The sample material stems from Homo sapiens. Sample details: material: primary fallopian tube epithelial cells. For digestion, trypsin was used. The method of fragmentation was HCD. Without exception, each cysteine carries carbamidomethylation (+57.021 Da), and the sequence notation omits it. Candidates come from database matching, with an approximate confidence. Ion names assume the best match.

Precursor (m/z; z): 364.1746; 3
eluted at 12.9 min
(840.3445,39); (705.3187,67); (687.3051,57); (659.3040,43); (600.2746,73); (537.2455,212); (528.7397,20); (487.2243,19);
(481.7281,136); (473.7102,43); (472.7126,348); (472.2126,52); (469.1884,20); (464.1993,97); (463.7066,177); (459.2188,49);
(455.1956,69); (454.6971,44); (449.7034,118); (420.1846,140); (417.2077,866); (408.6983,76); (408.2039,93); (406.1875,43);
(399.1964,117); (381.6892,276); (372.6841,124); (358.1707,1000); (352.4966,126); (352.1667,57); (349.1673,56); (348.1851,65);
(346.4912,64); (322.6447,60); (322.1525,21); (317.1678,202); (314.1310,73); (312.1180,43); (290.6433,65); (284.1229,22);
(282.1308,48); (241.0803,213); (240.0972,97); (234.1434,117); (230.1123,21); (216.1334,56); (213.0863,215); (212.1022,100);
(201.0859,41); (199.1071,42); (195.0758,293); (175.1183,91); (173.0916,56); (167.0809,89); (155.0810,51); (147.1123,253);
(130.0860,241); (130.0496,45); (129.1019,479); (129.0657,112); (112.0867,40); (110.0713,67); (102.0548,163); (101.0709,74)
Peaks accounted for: 147.1123 y1 +K, 234.1434 y2 +S, 348.1851 y3 +N, 317.1678 y5++ +RE, 381.6892 y6++ +E, 417.2077 y7++ +A, 481.7281 y8++ +E, 129.1019 y1-H2O, 130.0860 y1-NH3, 216.1334 y2-H2O, 459.2188 y4-H2O, 372.6841 y6-H2O++, 408.2039 y7-H2O++, 408.6983 y7-NH3++, 240.0972 b2-H2O, 241.0803 b2-NH3, 312.1180 b3-NH3, 840.3445 b7-NH3, 420.1846 b7-H2O++, 101.0709 a1, 230.1123 a2, 358.1707 precursor-H2O+++, 173.0916 internal EA-CO, 201.0859 internal EA, 487.2243 internal RENS, 102.0548 immonium E, 112.0867 immonium R-NH3
First choice: QEAERENSK - firm
Modified residues: none; Chemical formula: C42H71N15O19; Theoretical neutral mass: 1089.5051 Da; Precursor mass error: -2.8 ppm; Matched intensity: 60%; Backbone bonds with an ion: 7 of 8; Protein: LIM domain only protein 7 (LMO7, Q8WWI1); Organism: Homo sapiens; Residues the ladder does not order: R5-E6